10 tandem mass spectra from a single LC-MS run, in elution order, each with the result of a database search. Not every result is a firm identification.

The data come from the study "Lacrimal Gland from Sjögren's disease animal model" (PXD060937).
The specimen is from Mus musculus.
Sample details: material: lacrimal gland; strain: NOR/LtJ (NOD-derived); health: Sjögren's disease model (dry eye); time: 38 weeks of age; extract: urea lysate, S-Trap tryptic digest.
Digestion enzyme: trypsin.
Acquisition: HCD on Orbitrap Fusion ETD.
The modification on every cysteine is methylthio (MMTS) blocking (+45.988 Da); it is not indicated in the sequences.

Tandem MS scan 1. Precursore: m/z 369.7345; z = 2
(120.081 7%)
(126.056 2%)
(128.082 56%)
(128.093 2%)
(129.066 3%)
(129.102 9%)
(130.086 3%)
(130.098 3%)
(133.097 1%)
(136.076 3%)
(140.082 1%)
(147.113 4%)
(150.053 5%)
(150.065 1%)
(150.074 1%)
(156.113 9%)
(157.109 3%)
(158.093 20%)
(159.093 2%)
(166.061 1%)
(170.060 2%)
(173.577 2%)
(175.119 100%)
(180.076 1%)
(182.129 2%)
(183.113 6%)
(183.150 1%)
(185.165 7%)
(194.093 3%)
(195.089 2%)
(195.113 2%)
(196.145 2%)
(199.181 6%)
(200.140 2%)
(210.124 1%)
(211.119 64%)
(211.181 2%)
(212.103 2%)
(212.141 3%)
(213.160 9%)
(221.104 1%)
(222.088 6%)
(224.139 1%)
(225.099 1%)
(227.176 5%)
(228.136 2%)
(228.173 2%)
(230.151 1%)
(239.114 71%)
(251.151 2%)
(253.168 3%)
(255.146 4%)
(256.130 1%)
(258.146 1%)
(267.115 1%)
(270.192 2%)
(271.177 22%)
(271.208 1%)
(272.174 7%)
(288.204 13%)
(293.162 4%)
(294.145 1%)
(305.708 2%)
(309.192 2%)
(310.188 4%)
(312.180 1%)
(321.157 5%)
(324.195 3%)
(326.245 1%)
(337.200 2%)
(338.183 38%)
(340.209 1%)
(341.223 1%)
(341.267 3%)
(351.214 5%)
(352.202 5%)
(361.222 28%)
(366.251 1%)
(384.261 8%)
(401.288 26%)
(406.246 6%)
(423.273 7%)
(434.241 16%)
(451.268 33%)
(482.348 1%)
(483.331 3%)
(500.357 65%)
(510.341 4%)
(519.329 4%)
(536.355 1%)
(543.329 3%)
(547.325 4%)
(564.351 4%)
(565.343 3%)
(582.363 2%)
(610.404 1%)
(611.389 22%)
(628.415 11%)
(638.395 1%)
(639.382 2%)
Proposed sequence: AGPLKPR
Conf.: uncertain
Peak annotations: 129.066 -> b2, 157.109 -> y1-H2O, 158.093 -> y1-NH3, 175.119 -> y1, 255.146 -> y2-NH3, 272.174 -> y2, 305.708 -> y5²⁺, 361.222 -> precursor-NH3²⁺, 536.355 -> a6, 547.325 -> b6-NH3, 564.351 -> b6, 610.404 -> y5

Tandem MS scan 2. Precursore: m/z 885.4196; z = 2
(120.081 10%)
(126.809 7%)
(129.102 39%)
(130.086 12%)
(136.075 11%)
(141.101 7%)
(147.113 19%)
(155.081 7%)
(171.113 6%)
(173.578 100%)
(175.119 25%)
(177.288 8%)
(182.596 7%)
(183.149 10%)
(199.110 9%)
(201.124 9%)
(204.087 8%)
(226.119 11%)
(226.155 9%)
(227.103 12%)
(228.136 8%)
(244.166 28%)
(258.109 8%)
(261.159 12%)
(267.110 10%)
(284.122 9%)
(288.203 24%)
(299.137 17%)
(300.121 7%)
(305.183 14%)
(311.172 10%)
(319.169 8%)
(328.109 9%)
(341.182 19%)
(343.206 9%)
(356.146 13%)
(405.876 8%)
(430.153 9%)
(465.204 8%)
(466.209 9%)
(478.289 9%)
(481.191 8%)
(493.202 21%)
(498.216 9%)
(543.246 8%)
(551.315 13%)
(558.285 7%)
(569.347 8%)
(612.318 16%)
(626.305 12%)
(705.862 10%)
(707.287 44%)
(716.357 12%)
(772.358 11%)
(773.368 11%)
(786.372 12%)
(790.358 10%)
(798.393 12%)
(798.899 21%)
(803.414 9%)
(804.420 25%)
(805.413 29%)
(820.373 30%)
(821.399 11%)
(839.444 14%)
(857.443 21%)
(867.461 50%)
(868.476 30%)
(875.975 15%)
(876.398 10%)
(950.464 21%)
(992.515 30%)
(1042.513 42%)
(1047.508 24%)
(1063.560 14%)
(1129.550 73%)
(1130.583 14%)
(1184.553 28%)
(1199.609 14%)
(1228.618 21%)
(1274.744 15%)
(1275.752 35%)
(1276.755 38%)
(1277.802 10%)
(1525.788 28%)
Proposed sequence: SSPSNIHNILPECANK
Conf.: secure
Elemental formula: C73H120N22O25S2
Calculated mass: 1768.8236 Da
Precursor error: +0.6 ppm
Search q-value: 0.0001
From protein: Ras GTPase-activating-like protein IQGAP2 (Iqgap2, Q3UQ44)
Protein positions: 563-578
Organism: Mus musculus
Peak annotations: 129.102 -> y1-H2O, 130.086 -> y1-NH3, 147.113 -> y1, 261.159 -> y2, 481.191 -> y4, 707.287 -> y6, 798.393 -> y14²⁺, 798.899 -> y14²⁺ M+1, 820.373 -> y7, 950.464 -> b9, 1047.508 -> y9, 1063.560 -> b10, 1184.553 -> y10

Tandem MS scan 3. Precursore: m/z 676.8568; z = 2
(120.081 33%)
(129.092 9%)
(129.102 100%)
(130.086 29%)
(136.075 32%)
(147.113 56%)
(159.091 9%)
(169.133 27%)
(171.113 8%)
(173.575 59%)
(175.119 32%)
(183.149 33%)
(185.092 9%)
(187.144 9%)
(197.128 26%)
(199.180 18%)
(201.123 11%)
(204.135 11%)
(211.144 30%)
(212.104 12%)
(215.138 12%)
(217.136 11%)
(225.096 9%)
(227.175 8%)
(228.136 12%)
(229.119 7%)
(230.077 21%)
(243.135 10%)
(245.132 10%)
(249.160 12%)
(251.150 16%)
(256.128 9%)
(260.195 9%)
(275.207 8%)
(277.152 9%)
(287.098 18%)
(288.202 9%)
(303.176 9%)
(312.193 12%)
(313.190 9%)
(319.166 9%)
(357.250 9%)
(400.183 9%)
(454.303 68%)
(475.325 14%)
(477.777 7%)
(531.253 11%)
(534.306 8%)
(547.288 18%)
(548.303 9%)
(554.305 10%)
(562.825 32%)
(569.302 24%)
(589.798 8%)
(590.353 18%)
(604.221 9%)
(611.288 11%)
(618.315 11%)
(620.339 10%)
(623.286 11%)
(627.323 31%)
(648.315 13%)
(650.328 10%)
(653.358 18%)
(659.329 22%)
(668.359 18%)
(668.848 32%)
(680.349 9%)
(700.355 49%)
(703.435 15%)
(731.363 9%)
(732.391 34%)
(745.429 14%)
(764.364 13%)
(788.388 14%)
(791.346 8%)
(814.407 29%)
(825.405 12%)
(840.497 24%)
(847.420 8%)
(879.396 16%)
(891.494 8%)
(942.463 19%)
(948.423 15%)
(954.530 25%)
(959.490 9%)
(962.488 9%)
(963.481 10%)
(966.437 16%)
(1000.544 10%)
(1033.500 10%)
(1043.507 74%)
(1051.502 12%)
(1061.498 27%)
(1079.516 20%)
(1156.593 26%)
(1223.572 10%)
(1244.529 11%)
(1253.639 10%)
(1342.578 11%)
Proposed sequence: VPITQNPCPPLK
Conf.: secure
Elemental formula: C60H101N15O16S2
Calculated mass: 1351.6992 Da
Precursor error: -0.1 ppm
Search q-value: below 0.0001
Peak annotations: 129.102 -> y1-H2O, 130.086 -> y1-NH3, 147.113 -> y1, 169.133 -> a2, 197.128 -> b2, 260.195 -> y2, 312.193 -> internal PIT, 357.250 -> y3, 454.303 -> y4, 618.315 -> y11-H2O²⁺, 627.323 -> y11²⁺, 653.358 -> b6, 700.355 -> y6, 732.391 -> b7-H2O, 814.407 -> y7, 942.463 -> y8, 1043.507 -> y9, 1156.593 -> y10, 1253.639 -> y11

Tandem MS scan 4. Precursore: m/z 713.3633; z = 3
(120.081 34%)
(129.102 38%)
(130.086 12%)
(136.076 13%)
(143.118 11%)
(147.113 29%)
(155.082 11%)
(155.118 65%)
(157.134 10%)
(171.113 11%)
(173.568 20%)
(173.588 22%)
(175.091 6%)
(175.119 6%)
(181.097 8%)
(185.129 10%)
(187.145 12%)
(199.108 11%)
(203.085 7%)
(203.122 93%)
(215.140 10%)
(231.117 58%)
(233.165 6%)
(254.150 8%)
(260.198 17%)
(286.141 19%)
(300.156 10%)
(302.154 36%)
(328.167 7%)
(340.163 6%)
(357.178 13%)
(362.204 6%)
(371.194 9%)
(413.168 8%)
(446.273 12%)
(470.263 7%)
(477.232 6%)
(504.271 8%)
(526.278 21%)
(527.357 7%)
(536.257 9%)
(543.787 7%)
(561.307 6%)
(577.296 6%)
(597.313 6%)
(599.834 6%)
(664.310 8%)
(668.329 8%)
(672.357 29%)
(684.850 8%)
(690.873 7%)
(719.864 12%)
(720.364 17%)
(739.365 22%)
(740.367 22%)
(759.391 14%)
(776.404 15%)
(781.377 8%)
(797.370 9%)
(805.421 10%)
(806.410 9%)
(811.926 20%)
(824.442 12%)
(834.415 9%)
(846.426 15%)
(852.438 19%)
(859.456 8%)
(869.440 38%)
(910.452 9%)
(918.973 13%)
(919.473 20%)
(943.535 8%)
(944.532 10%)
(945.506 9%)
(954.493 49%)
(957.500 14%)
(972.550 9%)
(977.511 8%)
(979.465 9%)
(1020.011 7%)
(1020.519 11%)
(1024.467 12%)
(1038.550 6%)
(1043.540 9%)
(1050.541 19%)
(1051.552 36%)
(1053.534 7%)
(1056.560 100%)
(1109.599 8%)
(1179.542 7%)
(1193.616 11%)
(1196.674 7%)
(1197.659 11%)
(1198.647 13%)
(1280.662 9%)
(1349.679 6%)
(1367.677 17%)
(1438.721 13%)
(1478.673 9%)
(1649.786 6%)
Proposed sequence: VMAVDALASSHPLSSPADEIK
Conf.: secure
Elemental formula: C92H152N24O32S
Calculated mass: 2137.0725 Da
Precursor error: -2.1 ppm
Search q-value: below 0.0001
From protein: Aminopeptidase N (Anpep, P97449)
Protein positions: 442-462
Organism: Mus musculus
Peak annotations: 129.102 -> y1-H2O, 130.086 -> y1-NH3, 143.118 -> internal AV-CO, 147.113 -> y1, 157.134 -> internal AL-CO, 171.113 -> internal AV, 175.091 -> internal MA-CO, 185.129 -> internal AL, 203.085 -> internal MA, 203.122 -> a2, 231.117 -> b2, 260.198 -> y2, 286.141 -> internal AVD, 300.156 -> internal DAL, 302.154 -> b3, 328.167 -> y6-NH3²⁺, 357.178 -> internal AVDA, 371.194 -> y7-H2O²⁺, 413.168 -> internal PADE, 504.271 -> y4, 597.313 -> y11²⁺, 672.357 -> y6, 719.864 -> y14²⁺, 720.364 -> y14²⁺ M+1, 759.391 -> y7, 776.404 -> y15²⁺, 811.926 -> y16²⁺, 846.426 -> y8, 869.440 -> y17²⁺, 910.452 -> y18-NH3²⁺, 918.973 -> y18²⁺, 919.473 -> y18²⁺ M+1, 954.493 -> y19²⁺, 1020.011 -> y20²⁺, 1020.519 -> y20²⁺ M+1, 1038.550 -> y10-H2O, 1056.560 -> y10, 1193.616 -> y11, 1280.662 -> y12, 1349.679 -> y13-H2O, 1367.677 -> y13, 1438.721 -> y14

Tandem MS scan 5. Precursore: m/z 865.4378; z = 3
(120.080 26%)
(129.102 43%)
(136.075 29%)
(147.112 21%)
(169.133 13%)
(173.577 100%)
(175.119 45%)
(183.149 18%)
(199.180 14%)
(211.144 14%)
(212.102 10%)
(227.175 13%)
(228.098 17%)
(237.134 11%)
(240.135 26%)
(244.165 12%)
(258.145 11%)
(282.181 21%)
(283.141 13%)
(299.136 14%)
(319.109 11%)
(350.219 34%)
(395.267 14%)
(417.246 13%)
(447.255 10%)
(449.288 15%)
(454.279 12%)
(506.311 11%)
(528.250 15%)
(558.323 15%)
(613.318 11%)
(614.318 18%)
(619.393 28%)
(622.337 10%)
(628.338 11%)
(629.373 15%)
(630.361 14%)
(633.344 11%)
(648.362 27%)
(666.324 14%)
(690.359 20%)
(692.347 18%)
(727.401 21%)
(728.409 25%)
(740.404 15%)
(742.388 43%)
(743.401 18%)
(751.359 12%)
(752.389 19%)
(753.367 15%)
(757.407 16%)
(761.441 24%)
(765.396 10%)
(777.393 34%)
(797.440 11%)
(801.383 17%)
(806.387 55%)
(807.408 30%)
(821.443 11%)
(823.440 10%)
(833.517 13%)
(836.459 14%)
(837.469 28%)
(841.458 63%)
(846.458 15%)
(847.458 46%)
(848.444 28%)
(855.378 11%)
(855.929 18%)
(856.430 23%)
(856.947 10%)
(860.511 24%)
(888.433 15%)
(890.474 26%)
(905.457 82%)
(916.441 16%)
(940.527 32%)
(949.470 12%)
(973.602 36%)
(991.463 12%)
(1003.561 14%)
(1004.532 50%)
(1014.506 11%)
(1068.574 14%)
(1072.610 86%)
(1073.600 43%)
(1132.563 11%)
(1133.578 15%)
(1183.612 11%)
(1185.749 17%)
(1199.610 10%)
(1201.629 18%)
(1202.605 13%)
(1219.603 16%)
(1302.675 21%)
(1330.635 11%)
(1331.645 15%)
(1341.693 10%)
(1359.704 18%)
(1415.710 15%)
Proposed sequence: EKPLALYAFSNNNQVVNQM(ox)LER
Conf.: probable
Elemental formula: C113H180N32O36S
Calculated mass: 2593.2959 Da
Precursor error: -1.7 ppm
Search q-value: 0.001
From protein: Aldehyde dehydrogenase family 3 member B2 (Aldh3b2, E9Q3E1)
Protein positions: 372-393
Organism: Mus musculus
Peak annotations: 120.080 -> Imm-F, 136.075 -> Imm-Y, 175.119 -> y1, 240.135 -> b2-H2O, 258.145 -> b2, 417.246 -> y3, 666.324 -> b12-NH3²⁺, 692.347 -> y5, 742.388 -> y6-CH4SO, 797.440 -> b7-H2O, 806.387 -> y6, 841.458 -> y7-CH4SO, 888.433 -> y7-NH3, 905.457 -> y7, 940.527 -> y8-CH4SO, 1004.532 -> y8, 1132.563 -> y9, 1331.645 -> b12-NH3
Likely interfering peptide: LLGNM(ox)IVIVLGHHLGK/2 at m/z 865.51, with 147.112 -> y1, 227.175 -> b2, 454.279 -> y4, 648.362 -> y6, 761.441 -> y7, 860.511 -> y8, 973.602 -> y9, 1185.749 -> y11

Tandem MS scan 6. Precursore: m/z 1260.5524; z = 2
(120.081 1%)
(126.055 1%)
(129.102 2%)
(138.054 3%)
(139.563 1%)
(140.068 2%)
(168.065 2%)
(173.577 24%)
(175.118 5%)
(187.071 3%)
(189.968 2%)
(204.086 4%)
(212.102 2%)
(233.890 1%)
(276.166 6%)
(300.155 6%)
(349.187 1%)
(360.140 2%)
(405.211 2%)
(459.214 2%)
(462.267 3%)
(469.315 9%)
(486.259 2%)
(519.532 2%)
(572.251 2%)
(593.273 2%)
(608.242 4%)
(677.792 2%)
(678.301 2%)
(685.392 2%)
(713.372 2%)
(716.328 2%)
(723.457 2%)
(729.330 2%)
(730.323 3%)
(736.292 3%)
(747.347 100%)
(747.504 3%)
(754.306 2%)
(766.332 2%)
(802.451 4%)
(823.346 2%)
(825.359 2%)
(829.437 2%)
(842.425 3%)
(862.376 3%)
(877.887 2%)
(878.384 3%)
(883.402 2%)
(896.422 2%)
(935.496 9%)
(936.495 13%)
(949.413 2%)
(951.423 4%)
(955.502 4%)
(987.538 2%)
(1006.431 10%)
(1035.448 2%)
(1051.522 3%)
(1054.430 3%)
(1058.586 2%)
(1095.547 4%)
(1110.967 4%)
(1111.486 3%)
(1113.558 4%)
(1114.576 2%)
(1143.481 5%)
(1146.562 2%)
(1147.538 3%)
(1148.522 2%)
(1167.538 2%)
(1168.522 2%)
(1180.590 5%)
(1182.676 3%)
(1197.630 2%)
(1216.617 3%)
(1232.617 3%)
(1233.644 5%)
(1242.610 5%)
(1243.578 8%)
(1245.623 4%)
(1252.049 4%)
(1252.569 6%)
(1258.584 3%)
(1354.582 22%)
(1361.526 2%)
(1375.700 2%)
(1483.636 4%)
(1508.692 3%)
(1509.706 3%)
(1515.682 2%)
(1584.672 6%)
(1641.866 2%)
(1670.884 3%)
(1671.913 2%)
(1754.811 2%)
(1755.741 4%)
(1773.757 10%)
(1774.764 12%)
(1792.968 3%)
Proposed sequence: GELLGCFGLTEPNHGSDPGGMETR
Conf.: secure
Elemental formula: C104H162N30O37S3
Calculated mass: 2519.0879 Da
Precursor error: +0.9 ppm
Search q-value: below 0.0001
From protein: Glutaryl-CoA dehydrogenase, mitochondrial (Gcdh, Q60759)
Protein positions: 171-194
Organism: Mus musculus
Peak annotations: 120.081 -> Imm-F, 175.118 -> y1, 187.071 -> b2, 212.102 -> internal PN, 276.166 -> y2, 300.155 -> b3, 405.211 -> y3, 593.273 -> y5, 608.242 -> internal PNHGSD, 677.792 -> y13²⁺, 729.330 -> y7-H2O, 730.323 -> y7-NH3, 747.347 -> y7, 766.332 -> b7, 823.346 -> b8, 862.376 -> y8, 877.887 -> y17²⁺, 878.384 -> b17-H2O²⁺, 949.413 -> y9, 951.423 -> y18²⁺, 1006.431 -> y10, 1054.430 -> y20²⁺, 1110.967 -> y21²⁺, 1143.481 -> y11, 1148.522 -> b11-H2O, 1167.538 -> y22²⁺, 1252.049 -> precursor-NH3²⁺, 1354.582 -> y13, 1483.636 -> y14, 1584.672 -> y15, 1754.811 -> y17, 1755.741 -> b17-H2O, 1773.757 -> b17, 1774.764 -> b17 M+1

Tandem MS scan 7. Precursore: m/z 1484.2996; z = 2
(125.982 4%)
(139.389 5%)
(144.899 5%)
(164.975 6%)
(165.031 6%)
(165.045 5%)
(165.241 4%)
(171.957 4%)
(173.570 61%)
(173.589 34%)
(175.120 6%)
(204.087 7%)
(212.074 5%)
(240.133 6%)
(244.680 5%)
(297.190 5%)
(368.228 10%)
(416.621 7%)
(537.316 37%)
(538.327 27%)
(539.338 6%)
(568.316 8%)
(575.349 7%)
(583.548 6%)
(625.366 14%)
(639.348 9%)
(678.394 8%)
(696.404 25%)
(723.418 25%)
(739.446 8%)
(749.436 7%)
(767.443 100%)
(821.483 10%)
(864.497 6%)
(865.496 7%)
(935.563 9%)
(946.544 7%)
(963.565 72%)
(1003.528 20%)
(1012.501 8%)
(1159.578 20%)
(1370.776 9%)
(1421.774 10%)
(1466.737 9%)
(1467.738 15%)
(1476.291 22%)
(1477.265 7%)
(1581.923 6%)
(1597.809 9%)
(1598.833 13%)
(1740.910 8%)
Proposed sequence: KPAAGLSAAPVPPAAAPLLDFSSDSVPPAPR
Conf.: probable
Elemental formula: C135H215N35O40
Calculated mass: 2966.5866 Da
Precursor error: -0.6 ppm
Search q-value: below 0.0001
From protein: Reticulon-4 (Rtn4, Q99P72)
Protein positions: 59-89
Organism: Mus musculus
Peak annotations: 175.120 -> y1, 240.133 -> internal PAA, 297.190 -> b3, 368.228 -> b4, 537.316 -> y5, 538.327 -> b6, 625.366 -> b7, 678.394 -> b8-H2O, 696.404 -> b8, 723.418 -> y7, 739.446 -> a9, 749.436 -> b9-H2O, 767.443 -> b9, 864.497 -> b10, 935.563 -> a11, 946.544 -> b11-NH3, 963.565 -> b11, 1012.501 -> y10, 1159.578 -> y11, 1370.776 -> b16, 1597.809 -> y15

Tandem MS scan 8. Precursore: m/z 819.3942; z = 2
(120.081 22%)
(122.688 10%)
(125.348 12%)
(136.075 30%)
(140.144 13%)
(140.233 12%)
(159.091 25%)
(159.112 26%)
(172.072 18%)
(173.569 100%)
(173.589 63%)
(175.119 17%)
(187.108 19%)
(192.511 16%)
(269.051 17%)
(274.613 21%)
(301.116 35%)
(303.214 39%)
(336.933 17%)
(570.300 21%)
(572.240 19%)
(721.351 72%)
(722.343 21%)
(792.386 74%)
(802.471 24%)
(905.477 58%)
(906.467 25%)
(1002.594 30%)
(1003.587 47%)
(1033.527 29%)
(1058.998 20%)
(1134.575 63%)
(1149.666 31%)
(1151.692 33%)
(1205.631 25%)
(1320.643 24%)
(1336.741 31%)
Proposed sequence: SVMDATQIAGLNCLR
Conf.: secure
Elemental formula: C66H116N20O22S3
Calculated mass: 1636.7735 Da
Precursor error: +0.2 ppm
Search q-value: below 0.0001
From protein: Heat shock 70 kDa protein 4 (Hspa4, Q61316)
Protein positions: 155-169
Organism: Mus musculus
Peak annotations: 159.112 -> a2, 175.119 -> y1, 187.108 -> b2, 721.351 -> y6, 792.386 -> y7, 905.477 -> y8, 1033.527 -> y9, 1134.575 -> y10, 1320.643 -> y12

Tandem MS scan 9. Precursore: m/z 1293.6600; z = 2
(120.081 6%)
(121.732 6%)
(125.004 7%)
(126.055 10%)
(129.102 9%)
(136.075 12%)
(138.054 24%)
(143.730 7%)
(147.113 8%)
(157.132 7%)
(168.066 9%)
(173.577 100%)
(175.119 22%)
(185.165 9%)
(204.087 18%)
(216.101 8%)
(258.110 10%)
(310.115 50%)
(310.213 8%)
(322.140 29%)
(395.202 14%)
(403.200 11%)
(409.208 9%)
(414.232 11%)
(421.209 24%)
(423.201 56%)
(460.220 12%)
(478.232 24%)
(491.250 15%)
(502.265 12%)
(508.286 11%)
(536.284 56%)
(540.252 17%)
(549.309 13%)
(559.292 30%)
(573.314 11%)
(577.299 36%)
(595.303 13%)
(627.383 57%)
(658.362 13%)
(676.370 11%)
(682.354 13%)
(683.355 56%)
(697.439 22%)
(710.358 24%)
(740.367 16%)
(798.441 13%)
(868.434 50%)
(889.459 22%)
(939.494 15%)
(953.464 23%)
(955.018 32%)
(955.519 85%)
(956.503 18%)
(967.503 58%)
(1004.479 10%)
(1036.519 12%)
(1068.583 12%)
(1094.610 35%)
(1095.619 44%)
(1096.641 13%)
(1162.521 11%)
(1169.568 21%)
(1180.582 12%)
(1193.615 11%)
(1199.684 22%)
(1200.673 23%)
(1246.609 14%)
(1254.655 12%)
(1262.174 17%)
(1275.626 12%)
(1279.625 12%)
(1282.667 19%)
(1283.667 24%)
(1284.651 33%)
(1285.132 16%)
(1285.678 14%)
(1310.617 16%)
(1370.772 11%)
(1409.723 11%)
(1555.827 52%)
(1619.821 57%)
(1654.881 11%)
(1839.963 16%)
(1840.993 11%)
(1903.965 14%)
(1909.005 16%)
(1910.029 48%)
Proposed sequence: DGHLLFGQVPLVEIDGMM(ox)LTQTR
Conf.: uncertain
Other possibilities: DGHLLFGQVPLVEIDGM(ox)MLTQTR, uncertain
These differ only in where the modification sits.
From protein: Glutathione S-transferase A4 (Gsta4, P24472)
Protein positions: 47-69
Organism: Mus musculus
Peak annotations under the best match: 120.081 -> Imm-F, 175.119 -> y1, 310.115 -> b3, 310.213 -> internal VPL, 395.202 -> a4, 423.201 -> b4, 508.286 -> a5, 536.284 -> b5, 683.355 -> b6, 740.367 -> b7, 868.434 -> b8, 889.459 -> y8-CH4SO, 953.464 -> y8, 967.503 -> b9, 1246.609 -> y11-CH4SO, 1284.651 -> precursor-H2O²⁺, 1285.132 -> precursor-NH3²⁺, 1310.617 -> y11, 1555.827 -> y14-CH4SO, 1619.821 -> y14, 1654.881 -> y15-CH4SO, 1839.963 -> y17-CH4SO, 1903.965 -> y17
Likely interfering peptide: SYAVVGVPPDVMGIGPAYAIPAALQK/2 at m/z 1292.70, with 147.113 -> y1, 322.140 -> b3, 421.209 -> b4, 577.299 -> b6, 627.383 -> y6, 676.370 -> b7, 1199.684 -> y12

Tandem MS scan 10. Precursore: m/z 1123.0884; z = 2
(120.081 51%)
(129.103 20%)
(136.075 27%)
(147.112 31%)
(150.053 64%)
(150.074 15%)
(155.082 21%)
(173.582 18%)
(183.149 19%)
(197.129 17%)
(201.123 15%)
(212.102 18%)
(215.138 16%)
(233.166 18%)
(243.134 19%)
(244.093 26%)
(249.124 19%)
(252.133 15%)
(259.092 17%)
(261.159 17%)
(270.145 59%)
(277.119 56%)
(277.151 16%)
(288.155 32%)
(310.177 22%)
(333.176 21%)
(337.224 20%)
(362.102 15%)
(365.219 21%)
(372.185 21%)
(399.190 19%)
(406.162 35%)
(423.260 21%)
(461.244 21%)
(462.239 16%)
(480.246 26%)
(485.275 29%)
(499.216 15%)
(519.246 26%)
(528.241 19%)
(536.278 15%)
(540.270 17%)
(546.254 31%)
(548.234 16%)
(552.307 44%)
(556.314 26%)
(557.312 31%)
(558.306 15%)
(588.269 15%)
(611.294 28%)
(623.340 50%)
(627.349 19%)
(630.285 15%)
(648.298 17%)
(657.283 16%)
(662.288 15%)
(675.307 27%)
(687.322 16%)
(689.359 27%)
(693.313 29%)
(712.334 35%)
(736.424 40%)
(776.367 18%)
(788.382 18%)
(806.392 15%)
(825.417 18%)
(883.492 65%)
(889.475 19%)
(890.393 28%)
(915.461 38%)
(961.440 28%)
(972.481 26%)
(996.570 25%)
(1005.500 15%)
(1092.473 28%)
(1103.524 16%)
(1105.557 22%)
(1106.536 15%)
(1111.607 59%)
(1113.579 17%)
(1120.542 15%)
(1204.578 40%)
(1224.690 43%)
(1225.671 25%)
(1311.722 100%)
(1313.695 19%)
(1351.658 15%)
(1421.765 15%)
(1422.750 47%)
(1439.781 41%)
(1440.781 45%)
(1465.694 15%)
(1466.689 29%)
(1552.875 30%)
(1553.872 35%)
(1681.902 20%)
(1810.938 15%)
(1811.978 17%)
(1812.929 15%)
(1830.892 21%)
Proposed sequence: SSLFEELQSLDIFLAELYK
Conf.: secure
Elemental formula: C105H161N21O33
Calculated mass: 2244.1566 Da
Precursor error: +2.5 ppm
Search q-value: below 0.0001
From protein: Cytosolic purine 5'-nucleotidase (Nt5c2, Q3V1L4)
Protein positions: 386-404
Organism: Mus musculus
Peak annotations: 120.081 -> Imm-F, 129.103 -> y1-H2O, 136.075 -> Imm-Y, 147.112 -> y1, 270.145 -> b3-H2O, 288.155 -> b3, 310.177 -> y2, 406.162 -> internal FEE, 423.260 -> y3, 519.246 -> internal LFEE, 546.254 -> b5-H2O, 552.307 -> y4, 556.314 -> y9²⁺, 623.340 -> y5, 675.307 -> b6-H2O, 693.313 -> b6, 736.424 -> y6, 788.382 -> b7-H2O, 806.392 -> b7, 883.492 -> y7, 996.570 -> y8, 1111.607 -> y9, 1224.690 -> y10, 1311.722 -> y11, 1421.765 -> y12-H2O, 1422.750 -> y12-NH3, 1439.781 -> y12, 1440.781 -> y12 M+1, 1552.875 -> y13, 1553.872 -> y13 M+1, 1681.902 -> y14, 1810.938 -> y15
Likely interfering peptide: NPTDAYLDAMMNEAPGPINFTMFLTMFGEK/3 at m/z 1122.85, with 212.102 -> b2, 333.176 -> y3, 480.246 -> y4, 499.216 -> b5, 712.334 -> y6, 825.417 -> y7, 890.393 -> b8, 972.481 -> y8, 1092.473 -> b10, 1103.524 -> y9, 1204.578 -> y10, 1465.694 -> y12